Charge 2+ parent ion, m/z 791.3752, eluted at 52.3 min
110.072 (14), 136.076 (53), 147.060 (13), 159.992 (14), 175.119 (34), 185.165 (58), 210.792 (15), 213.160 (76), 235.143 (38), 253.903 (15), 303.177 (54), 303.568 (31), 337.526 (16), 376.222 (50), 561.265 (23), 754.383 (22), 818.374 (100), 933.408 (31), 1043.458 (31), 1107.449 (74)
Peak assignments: immonium Y (136.076), y(1) (175.119), a(2) (185.165), b(2) (213.160), y(2) (303.177), b(3) (376.222), y(7)-CH4SO (754.383), y(7) (818.374), y(8) (933.408), y(9)-CH4SO (1043.458), y(9) (1107.449)
Best candidate: LVYVC[Propionamide]DPVM[Oxidation]GDQR
Confidence in the match: confident, 99%
Elemental formula: C67H108N18O22S2 | Monoisotopic mass: 1580.7327 Da | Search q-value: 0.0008 | Protein: Pyridoxal kinase (PDXK, Q0II59) | Neutral mass: 1580.736 Da

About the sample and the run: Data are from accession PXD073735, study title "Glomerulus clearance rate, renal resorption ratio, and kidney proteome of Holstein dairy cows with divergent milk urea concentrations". Taxonomy: Bos taurus. The proteins had been digested by trypsin. Source instrument: Q Exactive HF.